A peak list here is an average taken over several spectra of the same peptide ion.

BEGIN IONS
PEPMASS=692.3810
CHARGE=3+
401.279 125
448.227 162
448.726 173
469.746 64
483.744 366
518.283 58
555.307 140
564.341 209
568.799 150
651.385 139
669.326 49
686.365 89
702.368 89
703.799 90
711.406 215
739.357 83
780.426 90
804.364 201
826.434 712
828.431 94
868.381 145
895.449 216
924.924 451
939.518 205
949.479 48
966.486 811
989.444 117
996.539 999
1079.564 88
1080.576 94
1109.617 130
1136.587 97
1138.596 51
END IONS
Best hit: VQRPGIEDAIGLDFYLLR (confidence 99%)
Modifications: none | Elemental formula: C95H151N25O27 | Calculated mass: 2074.1211 Da | Intensity explained: 77% | Residues whose order the peaks leave open: V1-I6, L16-R18
Fragment ions: 401.279 y(3)+ | 448.227 b(8)++ | 448.726 b(8)++ 13C | 483.744 b(9)++ | 555.307 y(9)++ | 564.341 y(4)+ | 568.799 b(11)++ | 651.385 b(6)+ | 686.365 p-H2O+++ | 711.406 y(5)+ | 780.426 b(7)+ | 826.434 y(6)+ | 895.449 b(8)+ | 939.518 y(7)+ | 966.486 b(9)+ | 996.539 y(8)+ | 1079.564 b(10)+ | 1080.576 b(10)+ 13C | 1109.617 y(9)+ | 1136.587 b(11)+

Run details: Derived from Zea mays. Method used for fragmentation: CID.